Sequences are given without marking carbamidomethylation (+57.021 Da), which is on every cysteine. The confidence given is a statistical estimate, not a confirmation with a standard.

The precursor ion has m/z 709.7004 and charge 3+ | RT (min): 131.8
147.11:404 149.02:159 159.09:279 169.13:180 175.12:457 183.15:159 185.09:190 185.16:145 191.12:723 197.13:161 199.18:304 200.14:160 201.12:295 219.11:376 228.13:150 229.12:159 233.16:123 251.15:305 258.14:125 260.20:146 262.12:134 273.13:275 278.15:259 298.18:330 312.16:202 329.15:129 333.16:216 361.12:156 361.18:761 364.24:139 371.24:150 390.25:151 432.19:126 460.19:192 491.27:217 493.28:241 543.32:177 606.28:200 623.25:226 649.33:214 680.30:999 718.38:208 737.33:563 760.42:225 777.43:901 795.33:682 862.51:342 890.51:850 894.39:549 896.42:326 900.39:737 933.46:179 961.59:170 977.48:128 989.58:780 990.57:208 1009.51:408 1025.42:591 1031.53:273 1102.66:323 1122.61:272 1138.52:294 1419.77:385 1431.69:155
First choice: KPLSHVDLVIMVDGFDGER
Estimated confidence: 99%
Next best: none found
Molecular formula: C94H151N25O29S
Calculated mass: 2126.0830 Da
Mass error: -1.7 ppm
Matched intensity: 40%
Backbone bonds with an ion: 9 of 18
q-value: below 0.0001
Protein match: serine--tRNA ligase (G4VIZ9)
Protein's organism: Schistosoma mansoni
Observed mass: 2126.079 Da
Order taken from the database: K1-D7, G14-D16, G17-E18
Fragment matches: 680.30 = y6; 777.43 = b7; 890.51 = b8; 989.58 = b9; 361.18 = y3; 795.33 = y7; 1025.42 = y9; 894.39 = y8; 175.12 = y1; 298.18 = int(PLS); 1102.66 = b10; 1138.52 = y10; 649.33 = int(PLSHVD); 543.32 = b10-NH3^2; 961.59 = a9

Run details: The sample comes from Schistosoma mansoni. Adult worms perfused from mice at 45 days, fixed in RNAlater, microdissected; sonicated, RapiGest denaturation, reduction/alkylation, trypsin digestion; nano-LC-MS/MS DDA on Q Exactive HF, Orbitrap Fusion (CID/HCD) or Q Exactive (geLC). The digesting enzyme was trypsin.